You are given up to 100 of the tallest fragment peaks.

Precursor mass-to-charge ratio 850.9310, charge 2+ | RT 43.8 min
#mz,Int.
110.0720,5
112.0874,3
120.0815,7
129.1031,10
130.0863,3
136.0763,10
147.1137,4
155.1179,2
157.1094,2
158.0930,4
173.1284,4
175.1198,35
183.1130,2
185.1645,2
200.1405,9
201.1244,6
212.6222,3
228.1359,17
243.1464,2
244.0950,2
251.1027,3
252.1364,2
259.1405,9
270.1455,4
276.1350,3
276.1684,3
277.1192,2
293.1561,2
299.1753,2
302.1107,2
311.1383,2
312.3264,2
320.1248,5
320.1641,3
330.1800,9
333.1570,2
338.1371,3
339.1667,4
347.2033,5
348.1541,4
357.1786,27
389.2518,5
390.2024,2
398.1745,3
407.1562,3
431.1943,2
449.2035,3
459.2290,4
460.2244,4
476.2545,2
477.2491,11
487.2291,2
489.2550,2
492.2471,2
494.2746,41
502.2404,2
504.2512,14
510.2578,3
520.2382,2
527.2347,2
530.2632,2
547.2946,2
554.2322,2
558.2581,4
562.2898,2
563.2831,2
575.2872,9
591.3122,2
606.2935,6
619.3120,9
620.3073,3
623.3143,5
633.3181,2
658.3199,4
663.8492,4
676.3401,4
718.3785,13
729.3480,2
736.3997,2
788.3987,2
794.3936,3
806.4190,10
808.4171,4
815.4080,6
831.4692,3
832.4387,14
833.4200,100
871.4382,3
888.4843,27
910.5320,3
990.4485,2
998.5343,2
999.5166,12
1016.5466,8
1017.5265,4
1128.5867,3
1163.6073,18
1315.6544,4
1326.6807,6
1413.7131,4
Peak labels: 888.4843: y8, 357.1786: b4-H2O, 1163.6073: y10, 718.3785: y6, 999.5166: y9-NH3, 136.0763: Y immonium, 129.1031: y1-H2O, 619.3120: y5, 1016.5466: y9, 120.0815: F immonium, 201.1244: b2, 1326.6807: y11, 389.2518: y3, 320.1248: int. SSY-H2O, 270.1455: b3-H2O, 147.1137: y1, 1413.7131: y12, 663.8492: y11²⁺, 173.1284: a2, 398.1745: int. SYF, 831.4692: y7, 130.0863: y1-NH3, 794.3936: y14²⁺, 338.1371: int. SSY, 183.1130: b2-H2O, 333.1570: int. FQG, 998.5343: y9-H2O, 520.2382: b5-H2O, 299.1753: int. QGI
Proposed sequence: LSSSYFQGIVDDNKK (high)
Error: +3.4 ppm
Explained intensity: 32%
Protein match: Mitochondrial ATPase complex subunit ATP10 (ATP10, P18496)
Location: 154-168
Observed mass: 1699.847 Da
Order not fixed by the main ion series: N13-K14

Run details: Origin (species): Saccharomyces cerevisiae. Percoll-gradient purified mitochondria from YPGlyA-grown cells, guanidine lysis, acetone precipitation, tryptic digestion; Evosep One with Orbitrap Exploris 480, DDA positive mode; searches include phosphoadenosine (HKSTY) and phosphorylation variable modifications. Experimental condition: material: mitochondria; genotype: fmp40 deletion; method: Orbitrap Exploris 480, DDA positive mode. Digested with trypsin. Fragmentation was carried out by HCD.